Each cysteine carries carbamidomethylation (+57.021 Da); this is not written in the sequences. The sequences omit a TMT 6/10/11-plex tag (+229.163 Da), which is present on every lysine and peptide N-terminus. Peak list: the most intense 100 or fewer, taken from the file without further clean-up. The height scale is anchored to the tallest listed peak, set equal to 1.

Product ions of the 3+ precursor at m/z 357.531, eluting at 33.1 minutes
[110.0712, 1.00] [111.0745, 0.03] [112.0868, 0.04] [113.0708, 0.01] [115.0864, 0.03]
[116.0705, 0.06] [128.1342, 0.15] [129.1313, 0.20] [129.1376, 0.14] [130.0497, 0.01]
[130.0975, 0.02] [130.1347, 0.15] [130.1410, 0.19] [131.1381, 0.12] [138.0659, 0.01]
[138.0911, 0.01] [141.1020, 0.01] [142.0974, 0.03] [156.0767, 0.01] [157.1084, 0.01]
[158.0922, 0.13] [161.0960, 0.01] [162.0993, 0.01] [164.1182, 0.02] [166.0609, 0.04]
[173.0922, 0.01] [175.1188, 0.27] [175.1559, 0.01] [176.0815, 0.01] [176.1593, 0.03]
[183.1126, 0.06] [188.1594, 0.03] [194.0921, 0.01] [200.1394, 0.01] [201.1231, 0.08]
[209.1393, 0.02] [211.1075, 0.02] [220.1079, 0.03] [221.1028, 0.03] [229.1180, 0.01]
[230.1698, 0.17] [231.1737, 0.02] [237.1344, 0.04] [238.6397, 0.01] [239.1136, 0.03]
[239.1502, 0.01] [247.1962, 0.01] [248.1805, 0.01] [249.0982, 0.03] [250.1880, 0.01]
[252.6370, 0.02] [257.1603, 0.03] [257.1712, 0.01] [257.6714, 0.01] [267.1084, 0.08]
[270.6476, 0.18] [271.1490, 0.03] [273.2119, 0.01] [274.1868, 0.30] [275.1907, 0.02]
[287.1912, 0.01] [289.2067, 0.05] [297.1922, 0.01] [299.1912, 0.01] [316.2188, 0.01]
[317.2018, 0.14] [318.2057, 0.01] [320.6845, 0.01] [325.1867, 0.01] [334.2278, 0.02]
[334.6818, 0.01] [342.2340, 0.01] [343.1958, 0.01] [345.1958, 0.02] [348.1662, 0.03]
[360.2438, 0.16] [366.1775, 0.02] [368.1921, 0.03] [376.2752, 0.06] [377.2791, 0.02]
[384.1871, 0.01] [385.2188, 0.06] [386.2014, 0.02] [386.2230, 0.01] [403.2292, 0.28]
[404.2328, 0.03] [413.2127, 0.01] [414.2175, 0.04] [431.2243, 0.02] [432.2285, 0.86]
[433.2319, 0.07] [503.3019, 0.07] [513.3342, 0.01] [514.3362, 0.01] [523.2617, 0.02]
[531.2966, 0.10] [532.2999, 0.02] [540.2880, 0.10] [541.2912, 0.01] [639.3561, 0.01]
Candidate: SDVHEVR
Certainty: 0.99
Runners-up: none
Mods: only the fixed ones | Formula: C42[13C]4H76N13[15N]O15 | Theoretical neutral mass: 1069.5719 Da | Matched intensity: 84% | Backbone bonds with an ion: 6 of 6 | Protein: Pyruvate kinase PKM (PKM, P14618) | Residues: 249-255 | Taxon: Homo sapiens | Neutral mass: 1069.571 Da | Peptide ends: one end was not made by the enzyme | Residues the ladder does not order: none
Explained peaks:
110.0712: imm. H
111.0745: imm. H M+1
112.0868: imm. R-NH3
128.1342: tag reporter
129.1313: tag reporter
129.1376: tag reporter
130.1347: tag reporter
130.1410: tag reporter
131.1381: tag reporter
157.1084: y1-H2O
158.0922: y1-NH3
175.1188: y1
201.1231: internal-EV-CO
209.1393: internal-VH-CO
211.1075: internal-EV-H2O
229.1180: internal-EV
230.1698: whole tag
231.1737: whole tag M+1
237.1344: internal-VH
239.1136: internal-HE-CO
249.0982: internal-HE-H2O
257.1603: y2-NH3
267.1084: internal-HE
270.6476: y4++
271.1490: y4++ M+1
274.1868: y2
275.1907: y2 M+1
289.2067: a1
317.2018: b1
318.2057: b1 M+1
334.6818: b4++
348.1662: internal-VHE-H2O
366.1775: internal-VHE
385.2188: y3-H2O
386.2014: y3-NH3
386.2230: y3-H2O M+1
403.2292: y3
404.2328: y3 M+1
414.2175: b2-H2O
432.2285: b2
433.2319: b2 M+1
503.3019: a3
523.2617: y4-NH3
531.2966: b3
532.2999: b3 M+1
540.2880: y4
541.2912: y4 M+1
639.3561: y5

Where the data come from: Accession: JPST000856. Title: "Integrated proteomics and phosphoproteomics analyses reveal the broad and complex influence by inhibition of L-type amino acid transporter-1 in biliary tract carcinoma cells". Organism(s): Homo sapiens. Digestion enzyme: trypsin. MS instrument: Q Exactive.